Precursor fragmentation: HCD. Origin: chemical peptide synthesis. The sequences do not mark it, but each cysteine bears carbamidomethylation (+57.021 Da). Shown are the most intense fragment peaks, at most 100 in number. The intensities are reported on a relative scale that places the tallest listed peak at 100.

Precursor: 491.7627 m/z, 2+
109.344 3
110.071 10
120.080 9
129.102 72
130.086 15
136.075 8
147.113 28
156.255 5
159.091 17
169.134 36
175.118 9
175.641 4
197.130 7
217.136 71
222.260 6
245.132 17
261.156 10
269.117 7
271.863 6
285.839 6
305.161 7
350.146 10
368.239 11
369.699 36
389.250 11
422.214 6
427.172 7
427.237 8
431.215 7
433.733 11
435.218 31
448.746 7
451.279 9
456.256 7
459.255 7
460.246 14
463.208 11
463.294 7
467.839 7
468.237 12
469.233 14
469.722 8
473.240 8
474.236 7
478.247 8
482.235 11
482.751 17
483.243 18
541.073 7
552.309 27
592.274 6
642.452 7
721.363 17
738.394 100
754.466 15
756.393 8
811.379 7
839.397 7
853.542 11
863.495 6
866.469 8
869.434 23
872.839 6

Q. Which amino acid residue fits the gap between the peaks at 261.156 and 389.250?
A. Spacing 128.094 -> lysine (K), residue mass 128.095.

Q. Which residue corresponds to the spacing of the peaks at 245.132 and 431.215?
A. The peaks are 186.083 apart, matching tryptophan (W) with residue mass 186.079.

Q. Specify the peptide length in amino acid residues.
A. 7 amino acid residues.

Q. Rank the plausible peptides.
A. LMWYKNK (secure, 99%)

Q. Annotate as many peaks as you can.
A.
- 129.102: y_1-18
- 130.086: y_1-17
- 136.075: Y immonium
- 147.113: y_1
- 159.091: W immonium
- 217.136: a_2
- 245.132: b_2
- 261.156: y_2
- 369.699: y_5^2
- 389.250: y_3
- 431.215: b_3
- 435.218: y_6^2
- 478.247: WYK internal
- 482.751: prec-18^2
- 483.243: prec-17^2
- 552.309: y_4
- 721.363: y_5-17
- 738.394: y_5
- 869.434: y_6